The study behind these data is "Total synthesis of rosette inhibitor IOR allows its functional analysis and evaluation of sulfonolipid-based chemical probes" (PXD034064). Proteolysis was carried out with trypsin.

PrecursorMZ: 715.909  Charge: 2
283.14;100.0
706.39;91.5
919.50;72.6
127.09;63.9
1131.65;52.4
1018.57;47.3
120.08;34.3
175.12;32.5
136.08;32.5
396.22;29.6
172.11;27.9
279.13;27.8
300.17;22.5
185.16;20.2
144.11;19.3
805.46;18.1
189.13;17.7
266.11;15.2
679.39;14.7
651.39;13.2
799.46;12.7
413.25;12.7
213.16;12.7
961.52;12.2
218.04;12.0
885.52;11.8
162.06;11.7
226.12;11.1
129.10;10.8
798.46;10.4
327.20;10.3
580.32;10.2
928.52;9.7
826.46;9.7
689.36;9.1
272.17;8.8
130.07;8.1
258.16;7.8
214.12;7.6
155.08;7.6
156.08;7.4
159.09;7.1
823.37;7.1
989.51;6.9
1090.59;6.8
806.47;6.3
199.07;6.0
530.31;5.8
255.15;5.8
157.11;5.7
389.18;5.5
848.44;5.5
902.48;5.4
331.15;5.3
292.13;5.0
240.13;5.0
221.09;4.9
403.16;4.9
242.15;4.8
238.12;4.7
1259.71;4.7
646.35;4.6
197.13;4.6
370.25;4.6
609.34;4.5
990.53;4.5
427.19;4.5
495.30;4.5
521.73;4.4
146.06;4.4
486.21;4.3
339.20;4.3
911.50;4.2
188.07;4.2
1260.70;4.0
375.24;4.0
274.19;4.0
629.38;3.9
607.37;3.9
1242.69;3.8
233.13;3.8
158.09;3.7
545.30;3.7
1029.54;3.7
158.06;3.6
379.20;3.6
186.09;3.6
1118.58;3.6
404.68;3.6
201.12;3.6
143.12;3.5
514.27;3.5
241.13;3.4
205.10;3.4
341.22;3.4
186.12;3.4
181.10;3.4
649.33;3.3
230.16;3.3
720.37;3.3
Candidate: K[Carbamyl]QLVNVPSFTVR
Match confidence: fairly confident
Lower-ranked matches: -
Chemical formula: C64H107N19O18; Protein: 40S ribosomal protein S9 (PTSG_03714, F2U6D5); Neutral mass: 1429.803 Da; Order not shown by the fragments: S8-F9
Annotated peaks: 175.12 (y1), 274.19 (y2), 375.24 (y3), 609.34 (y5), 706.39 (y6), 805.46 (y7), 919.50 (y8), 1018.57 (y9), 1131.65 (y10), 1259.71 (y11), 300.17 (b2), 413.25 (b3), 157.11 (y1-H2O), 158.09 (y1-NH3), 689.36 (y6-NH3), 902.48 (y8-NH3), 1242.69 (y11-NH3), 283.14 (b2-NH3), 396.22 (b3-NH3), 144.11 (a1), 272.17 (a2), 185.16 (int(LV-CO)), 186.12 (int(VN-CO)), 197.13 (int(VP)), 201.12 (int(TV)), 213.16 (int(LV)), 214.12 (int(VN)), 242.15 (int(QL)), 327.20 (int(LVN)), 341.22 (int(QLV)), 120.08 (Imm-F)